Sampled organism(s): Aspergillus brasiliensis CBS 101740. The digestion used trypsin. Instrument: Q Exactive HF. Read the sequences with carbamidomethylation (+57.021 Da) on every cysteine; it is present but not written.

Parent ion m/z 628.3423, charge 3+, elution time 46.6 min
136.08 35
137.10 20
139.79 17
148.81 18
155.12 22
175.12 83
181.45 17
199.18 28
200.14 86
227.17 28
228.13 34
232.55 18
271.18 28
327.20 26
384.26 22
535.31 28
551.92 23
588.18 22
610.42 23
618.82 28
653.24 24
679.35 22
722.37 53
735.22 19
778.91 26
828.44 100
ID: NIVLSGGSTLYKDFGRR
Confidence: high
Runners-up: -
Monoisotopic mass: 1882.0061 Da
Precursor error: -0.5 ppm
Share of listed intensity explained: 56%
Cleavages seen: 5 of 16
Protein match: Actin (ASPBRDRAFT_44667, A0A1L9UFP9)
Location: 338-354
Precursor neutral mass: 1882.005 Da
Peak labels: 175.12 = y1; 535.31 = y4; 722.37 = y13(2+); 778.91 = y14(2+); 828.44 = y15(2+); 228.13 = b2; 327.20 = b3; 200.14 = a2; 136.08 = Y immonium